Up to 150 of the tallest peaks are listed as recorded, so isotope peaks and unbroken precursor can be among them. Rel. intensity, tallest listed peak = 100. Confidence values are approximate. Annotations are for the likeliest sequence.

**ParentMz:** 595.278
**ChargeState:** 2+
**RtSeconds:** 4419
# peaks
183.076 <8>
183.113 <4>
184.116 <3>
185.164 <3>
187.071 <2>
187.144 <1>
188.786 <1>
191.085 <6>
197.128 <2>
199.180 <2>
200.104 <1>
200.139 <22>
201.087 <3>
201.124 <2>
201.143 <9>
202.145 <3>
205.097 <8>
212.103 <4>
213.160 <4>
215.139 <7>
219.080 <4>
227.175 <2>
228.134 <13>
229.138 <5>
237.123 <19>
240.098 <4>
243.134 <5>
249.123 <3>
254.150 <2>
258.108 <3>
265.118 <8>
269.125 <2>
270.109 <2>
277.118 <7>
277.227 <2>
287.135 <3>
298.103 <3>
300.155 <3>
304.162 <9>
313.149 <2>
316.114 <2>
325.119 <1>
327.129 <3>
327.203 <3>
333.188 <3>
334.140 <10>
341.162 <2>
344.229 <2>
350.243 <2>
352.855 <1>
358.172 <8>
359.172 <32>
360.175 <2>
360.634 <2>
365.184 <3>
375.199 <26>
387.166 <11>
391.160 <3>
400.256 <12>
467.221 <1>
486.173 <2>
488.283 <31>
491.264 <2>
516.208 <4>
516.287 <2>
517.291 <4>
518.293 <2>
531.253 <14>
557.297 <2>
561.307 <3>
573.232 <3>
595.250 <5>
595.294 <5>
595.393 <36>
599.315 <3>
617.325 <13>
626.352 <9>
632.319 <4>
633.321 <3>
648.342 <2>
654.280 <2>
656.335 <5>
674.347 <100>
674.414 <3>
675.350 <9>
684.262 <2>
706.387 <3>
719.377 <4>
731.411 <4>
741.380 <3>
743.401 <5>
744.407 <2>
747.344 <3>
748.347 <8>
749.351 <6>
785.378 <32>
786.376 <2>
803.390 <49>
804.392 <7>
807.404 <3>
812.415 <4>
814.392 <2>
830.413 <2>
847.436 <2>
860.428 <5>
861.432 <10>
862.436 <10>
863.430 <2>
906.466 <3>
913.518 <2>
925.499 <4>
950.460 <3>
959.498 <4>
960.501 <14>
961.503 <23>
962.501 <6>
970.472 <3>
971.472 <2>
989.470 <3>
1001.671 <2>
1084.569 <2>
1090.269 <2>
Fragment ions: y_6 at 674.35 | y_7 at 803.39 | y_7-H2O at 785.38 | a_4 at 359.17 | y_4 at 488.28 | y_3 at 375.20 | y_10-NH3++ at 531.25 | y_5 at 617.33 | b_4 at 387.17 | int. GFE at 334.14 | y_6 isotope at 675.35 | y_2 at 304.16 | int. GF at 205.10 | b_2 at 183.08 | y_3-NH3 at 358.17 | int. EI-CO at 215.14 | y_7 isotope at 804.39 | int. FE at 277.12 | int. EI at 243.13 | y_6-H2O at 656.34 | b_5 at 516.21 | b_3 at 240.10 | a_3 at 212.10 | y_2-NH3 at 287.14 | y_9-H2O at 989.47 | int. GEI at 300.16 | int. AE at 201.09 | y_8 at 950.46 | int. FE-CO at 249.12 | y_5-H2O at 599.32 | int. EGE-H2O at 298.10 | int. GFEG at 391.16 | b_6 at 573.23 | int. EG at 187.07 | int. EGE at 316.11 | y_7-H2O isotope at 786.38 | b_7-H2O at 684.26 | a_4 isotope at 360.18 | y_8-NH3++ at 467.22
Potential peptides:
#1 [Glu->pyro-Glu]-EAGFEGEIAER [likely]

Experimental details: The sample was sourced from Chlorobaculum tepidum TLS. Conditions of this sample: material: whole cell lysate; time: 20 hours post incubation. Proteins were subjected to digestion with trypsin. These are HCD spectra.